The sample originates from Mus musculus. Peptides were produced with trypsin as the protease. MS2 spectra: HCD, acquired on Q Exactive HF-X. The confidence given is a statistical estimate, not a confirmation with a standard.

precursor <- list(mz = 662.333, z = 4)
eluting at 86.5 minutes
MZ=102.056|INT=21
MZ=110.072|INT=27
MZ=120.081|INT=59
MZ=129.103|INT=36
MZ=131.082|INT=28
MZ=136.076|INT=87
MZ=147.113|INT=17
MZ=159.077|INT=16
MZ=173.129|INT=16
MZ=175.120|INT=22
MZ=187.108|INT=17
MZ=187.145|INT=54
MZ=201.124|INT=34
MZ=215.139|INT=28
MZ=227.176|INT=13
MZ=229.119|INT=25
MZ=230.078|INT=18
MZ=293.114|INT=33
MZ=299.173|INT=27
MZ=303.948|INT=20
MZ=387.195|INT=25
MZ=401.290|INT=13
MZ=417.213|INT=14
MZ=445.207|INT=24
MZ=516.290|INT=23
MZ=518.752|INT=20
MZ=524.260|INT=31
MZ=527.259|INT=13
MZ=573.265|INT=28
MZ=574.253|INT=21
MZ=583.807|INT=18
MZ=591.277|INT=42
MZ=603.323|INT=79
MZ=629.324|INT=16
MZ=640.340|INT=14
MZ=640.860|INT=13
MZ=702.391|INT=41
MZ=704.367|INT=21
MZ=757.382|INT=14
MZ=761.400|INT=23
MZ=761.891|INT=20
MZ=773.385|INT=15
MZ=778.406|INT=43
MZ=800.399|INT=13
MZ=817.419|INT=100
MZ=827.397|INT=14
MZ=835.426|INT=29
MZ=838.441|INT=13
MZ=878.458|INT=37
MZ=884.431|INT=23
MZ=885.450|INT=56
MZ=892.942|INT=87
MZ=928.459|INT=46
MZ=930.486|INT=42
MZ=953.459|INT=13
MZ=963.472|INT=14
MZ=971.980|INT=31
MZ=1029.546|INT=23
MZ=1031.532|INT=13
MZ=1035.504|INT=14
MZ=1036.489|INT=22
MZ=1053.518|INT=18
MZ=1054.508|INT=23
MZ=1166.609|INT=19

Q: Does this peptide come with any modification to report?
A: Modified: yes (deamidation on N9).

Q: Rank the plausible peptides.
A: QGLYELSAN(deam)NFELHVSQGNHFIK
Confidence in the match: strong
Not ruled out: QGLYELSANN(deam)FELHVSQGNHFIK - very weak

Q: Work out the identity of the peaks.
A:
* 147.113 = y1 +K
* 930.486 = y8
* 1029.546 = y9 +V
* 1166.609 = y10 +H
* 583.807 = y10^2
* 640.340 = y11^2 +L
* 778.406 = y13^2 +FE
* 835.426 = y14^2 +N
* 892.942 = y15^2 +N(deam)
* 928.459 = y16^2 +A
* 971.980 = y17^2 +S
* 299.173 = b3 +QGL
* 591.277 = b5 +YE
* 704.367 = b6 +L
* 129.103 = y1-H2O
* 884.431 = y15-NH3^2
* 963.472 = y17-NH3^2
* 445.207 = b4-NH3
* 573.265 = b5-H2O
* 574.253 = b5-NH3
* 773.385 = b7-H2O
* 131.082 = internal SA-CO
* 159.077 = internal SA
* 173.129 = internal LS-CO
* 187.108 = internal VS
* 201.124 = internal LS
* 230.078 = internal N(deam)N
* 293.114 = internal YE
* 527.259 = internal FELH
* 102.056 = immonium E
* 110.072 = immonium H
* 120.081 = immonium F
* 136.076 = immonium Y

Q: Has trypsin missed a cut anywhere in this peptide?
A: Count: 0.

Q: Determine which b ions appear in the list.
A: b3, b5 and b6.